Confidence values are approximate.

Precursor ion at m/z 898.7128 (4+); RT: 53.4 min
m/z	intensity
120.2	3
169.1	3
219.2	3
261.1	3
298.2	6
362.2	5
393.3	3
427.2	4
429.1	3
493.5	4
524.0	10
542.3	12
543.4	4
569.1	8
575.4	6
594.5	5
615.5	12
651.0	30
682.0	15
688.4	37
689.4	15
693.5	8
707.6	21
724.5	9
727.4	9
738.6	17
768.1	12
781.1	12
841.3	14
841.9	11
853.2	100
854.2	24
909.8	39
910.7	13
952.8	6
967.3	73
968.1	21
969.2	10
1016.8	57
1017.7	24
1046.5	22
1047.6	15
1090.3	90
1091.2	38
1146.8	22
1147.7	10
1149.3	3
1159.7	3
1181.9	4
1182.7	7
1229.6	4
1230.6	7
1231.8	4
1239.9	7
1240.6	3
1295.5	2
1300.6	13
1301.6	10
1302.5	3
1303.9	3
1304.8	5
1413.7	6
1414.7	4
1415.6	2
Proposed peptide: ARSPYLPAEEDALFVDLPGGPRGQQAQPQRAEK (strong)
Modified residues: none | Calculated mass: 3590.8230 Da | Precursor error: -0.2 ppm | Matched intensity: 63% | Bond coverage: 13 of 32 | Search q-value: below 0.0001 | Observed mass: 3590.822 Da | Stretches of unproven order: A1-Y5, A8-E9, P18-R22, G23-K33
Assignments:
y11 1240.6
y16²⁺ 853.2
y16³⁺ 569.1
y17²⁺ +L 909.8
y18²⁺ +D 967.3
y19²⁺ +V 1016.8
y20²⁺ +F 1090.3
y20³⁺ 727.4
y21²⁺ +L 1146.8
y23²⁺ +DA 1239.9
b5 575.4
b6 +L 688.4
b7²⁺ +P 393.3
b9²⁺ +AE 493.5
b11 +ED 1229.6
b11²⁺ 615.5
b12 +A 1300.6
b12²⁺ 651.0
b13 +L 1413.7
b13²⁺ 707.6
b14²⁺ +F 781.1
y23-H2O²⁺ 1230.6
b3-NH3 298.2
immonium F 120.2
b6+i 689.4
b12+i 1301.6
b13+i 1414.7

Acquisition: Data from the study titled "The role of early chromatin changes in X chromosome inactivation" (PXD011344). The sample under study is from Mus musculus. Conditions of this sample: strain: TX1072 female embryonic stem cell line or derived clone; material: embryonic stem cell nuclear extract; extract: anti-FLAG immunoprecipitation, on-bead digest. Enzyme: trypsin. MS/MS on Orbitrap Fusion, fragmentation by HCD. Fragment tolerance: 0.5 m/z.